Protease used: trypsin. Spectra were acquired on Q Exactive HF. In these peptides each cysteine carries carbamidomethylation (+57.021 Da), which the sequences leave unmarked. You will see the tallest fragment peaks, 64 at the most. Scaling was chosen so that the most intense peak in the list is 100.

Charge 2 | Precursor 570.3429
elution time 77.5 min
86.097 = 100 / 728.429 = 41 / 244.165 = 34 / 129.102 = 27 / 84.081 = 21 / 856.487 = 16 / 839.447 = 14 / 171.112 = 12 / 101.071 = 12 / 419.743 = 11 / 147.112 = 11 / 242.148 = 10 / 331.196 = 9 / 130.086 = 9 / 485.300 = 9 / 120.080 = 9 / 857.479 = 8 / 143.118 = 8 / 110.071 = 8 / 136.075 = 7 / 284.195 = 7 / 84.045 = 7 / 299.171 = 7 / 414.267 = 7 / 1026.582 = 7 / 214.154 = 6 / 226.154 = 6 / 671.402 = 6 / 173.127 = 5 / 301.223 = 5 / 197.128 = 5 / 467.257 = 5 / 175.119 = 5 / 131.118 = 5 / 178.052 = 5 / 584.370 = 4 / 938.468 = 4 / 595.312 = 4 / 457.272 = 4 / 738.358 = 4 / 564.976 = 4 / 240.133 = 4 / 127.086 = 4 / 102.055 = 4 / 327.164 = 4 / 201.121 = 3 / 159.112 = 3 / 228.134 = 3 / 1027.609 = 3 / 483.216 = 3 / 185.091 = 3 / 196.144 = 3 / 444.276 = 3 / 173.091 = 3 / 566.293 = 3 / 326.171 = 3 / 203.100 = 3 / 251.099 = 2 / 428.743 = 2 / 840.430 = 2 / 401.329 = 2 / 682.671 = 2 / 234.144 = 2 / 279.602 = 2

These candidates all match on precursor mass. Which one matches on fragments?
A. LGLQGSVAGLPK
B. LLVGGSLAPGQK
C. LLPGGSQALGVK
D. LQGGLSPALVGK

Answer A: LGLQGSVAGLPK. Ion matches (b and y): 12 for A, 2 for B, 2 for C and 6 for D.

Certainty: near certain
Fragment assignments: 147.112 y1; 244.165 y2; 414.267 y4; 485.300 y5; 584.370 y6; 671.402 y7; 728.429 y8; 856.487 y9; 428.743 y9++; 1026.582 y11; 171.112 b2; 284.195 b3; 129.102 y1-H2O; 130.086 y1-NH3; 226.154 y2-H2O; 839.447 y9-NH3; 419.743 y9-H2O++; 143.118 a2; 214.154 LQ-CO internal; 228.134 VAG internal; 242.148 LQ internal; 299.171 GLQ internal; 84.045 immonium Q-NH3; 84.081 immonium K-NH3; 86.097 immonium L/I; 101.071 immonium Q